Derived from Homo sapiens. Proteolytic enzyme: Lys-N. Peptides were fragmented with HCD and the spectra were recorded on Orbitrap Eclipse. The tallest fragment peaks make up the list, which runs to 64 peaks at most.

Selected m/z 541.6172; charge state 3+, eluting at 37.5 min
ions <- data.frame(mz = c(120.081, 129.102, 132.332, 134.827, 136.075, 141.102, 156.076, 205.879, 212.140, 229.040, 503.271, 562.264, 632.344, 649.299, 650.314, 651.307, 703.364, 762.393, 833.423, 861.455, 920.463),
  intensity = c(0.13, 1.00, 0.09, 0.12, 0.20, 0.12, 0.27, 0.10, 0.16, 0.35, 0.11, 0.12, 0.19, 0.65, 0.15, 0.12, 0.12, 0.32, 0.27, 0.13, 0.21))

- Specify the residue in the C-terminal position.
  H, that is, histidine.

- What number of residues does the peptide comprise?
  A total of 15 residues.

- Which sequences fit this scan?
  1) KM(+15.99)VTGVASALSSRYH (very high, 99%)

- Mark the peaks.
  Y immonium = 136.075, y1 = 156.076, b2-64 = 212.140, y4 = 562.264, b6 = 632.344, y5 = 649.299, y6 = 762.393, y7 = 833.423, b9 = 861.455, y8 = 920.463

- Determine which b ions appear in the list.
  b6 and b9.

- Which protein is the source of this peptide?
  Hemoglobin subunit gamma-2 (HBG2, P69892), residues 133 to 147.

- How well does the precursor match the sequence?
  The error is +3.2 ppm, given a calculated m/z of 541.6155.